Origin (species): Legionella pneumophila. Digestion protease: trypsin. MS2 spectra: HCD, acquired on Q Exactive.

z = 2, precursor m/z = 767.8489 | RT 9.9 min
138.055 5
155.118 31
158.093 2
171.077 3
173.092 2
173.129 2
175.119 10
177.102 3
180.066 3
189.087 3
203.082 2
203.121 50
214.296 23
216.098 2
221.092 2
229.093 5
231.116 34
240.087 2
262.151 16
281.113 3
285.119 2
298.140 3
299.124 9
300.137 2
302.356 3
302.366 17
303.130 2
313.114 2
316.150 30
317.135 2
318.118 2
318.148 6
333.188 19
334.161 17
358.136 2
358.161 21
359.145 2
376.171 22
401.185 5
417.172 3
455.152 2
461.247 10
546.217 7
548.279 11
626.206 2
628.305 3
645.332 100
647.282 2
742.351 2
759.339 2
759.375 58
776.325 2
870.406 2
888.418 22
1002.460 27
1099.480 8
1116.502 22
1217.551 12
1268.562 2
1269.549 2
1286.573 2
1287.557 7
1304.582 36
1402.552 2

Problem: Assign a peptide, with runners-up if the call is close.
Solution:
1. VMSTNNENPSQASR (0.99)

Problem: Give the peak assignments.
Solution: 175.119 [y1], 262.151 [y2], 333.188 [y3], 461.247 [y4], 548.279 [y5], 645.332 [y6], 759.375 [y7], 888.418 [y8], 1002.460 [y9], 1116.502 [y10], 1217.551 [y11], 1304.582 [y12], 231.116 [b2], 318.148 [b3], 647.282 [b6], 776.325 [b7], 158.093 [y1-NH3], 628.305 [y6-NH3], 742.351 [y7-NH3], 870.406 [y8-H2O], 1099.480 [y10-NH3], 1286.573 [y12-H2O], 1287.557 [y12-NH3], 300.137 [b3-H2O], 401.185 [b4-H2O], 203.121 [a2], 759.339 [prec-NH3(2+)], 171.077 [internal ST-H2O], 189.087 [internal ST], 216.098 [internal TN], 229.093 [internal NN], 285.119 [internal STN-H2O], 303.130 [internal STN], 358.136 [internal NNE], 417.172 [internal STNN]

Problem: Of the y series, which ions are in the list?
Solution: y1, y2, y3, y4, y5, y6, y7, y8, y9, y10, y11 and y12.